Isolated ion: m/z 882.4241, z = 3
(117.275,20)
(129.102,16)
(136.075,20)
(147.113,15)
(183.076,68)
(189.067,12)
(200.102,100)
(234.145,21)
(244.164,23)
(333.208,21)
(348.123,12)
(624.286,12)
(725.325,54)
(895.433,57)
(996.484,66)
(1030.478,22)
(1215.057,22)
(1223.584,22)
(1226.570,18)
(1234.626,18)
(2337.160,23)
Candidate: AQTGLDIRESYGQTETGLTC[Carbamidomethyl]MVSK [high, 90%]
Matched intensity: 86%; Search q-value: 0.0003; Protein's organism: Homo sapiens; Neutral mass: 2644.250 Da; Stretches of unproven order: A1-Q2, T3-D6, I7-Y11, G12-Q13, T14-E15, G17-L18, C20-M21
Peaks accounted for:
129.102 y1-H2O
136.075 Y immonium
147.113 y1
183.076 b2-NH3
200.102 b2
234.145 y2
333.208 y3
624.286 y5
725.325 y6
895.433 y8
996.484 y9
1030.478 y18²⁺
1215.057 y22-NH3²⁺
1223.584 y22²⁺
1226.570 y11
1234.626 b11

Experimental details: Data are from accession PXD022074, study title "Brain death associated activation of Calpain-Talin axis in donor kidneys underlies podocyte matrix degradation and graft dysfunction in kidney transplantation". Taxonomy: Homo sapiens. Recorded for this sample: run type: fraction series; material: kidney cortex biopsy, pooled; fraction: gel slice 11. Cleavage enzyme: trypsin. MS instrument: Q Exactive HF.